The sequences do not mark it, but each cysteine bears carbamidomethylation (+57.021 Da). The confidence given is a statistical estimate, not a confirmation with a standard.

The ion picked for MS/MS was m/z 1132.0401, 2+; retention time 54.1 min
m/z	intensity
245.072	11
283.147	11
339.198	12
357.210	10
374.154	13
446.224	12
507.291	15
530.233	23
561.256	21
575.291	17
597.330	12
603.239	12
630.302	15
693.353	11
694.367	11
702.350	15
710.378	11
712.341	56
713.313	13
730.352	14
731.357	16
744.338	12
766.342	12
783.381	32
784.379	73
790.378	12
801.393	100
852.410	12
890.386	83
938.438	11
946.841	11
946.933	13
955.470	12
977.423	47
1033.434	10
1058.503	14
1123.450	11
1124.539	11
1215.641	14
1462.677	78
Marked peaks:
245.072 y(2)-17
339.198 b(4)-18
357.210 b(4)
446.224 y(4)
561.256 y(5)
712.341 b(7)-18
730.352 b(7)
783.381 b(8)-18
784.379 b(8)-17
801.393 b(8)
890.386 y(8)
938.438 b(10)-17
955.470 b(10)
977.423 y(9)
1215.641 b(12)
1462.677 y(14)
Likeliest peptide: GVTVNCVAPGFIASPMTDALNE
Reliability: fairly confident, 90%
Alternative assignments: none found
Modifications: only the fixed ones; Chemical formula: C97H155N25O33S2; Monoisotopic mass: 2262.0661 Da; Cleavages seen: 9 of 21; From protein: 3-oxoacyl-[acyl-carrier-protein] reductase (CCNA_01747, A0A0H3C8Q3); Neutral mass: 2262.066 Da; Termini: one end was not made by the enzyme; Order taken from the database: G1-V4, N5-V7, P9-G10, F11-I12, P15-T17, A19-E22

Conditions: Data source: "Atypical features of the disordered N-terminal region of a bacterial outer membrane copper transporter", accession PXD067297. The sample was prepared from Caulobacter vibrioides NA1000. Experimental condition: strain: NA1000; medium: PYE. Protein digestion was performed with trypsin. The mass spectrometer used for acquisition was timsTOF Pro.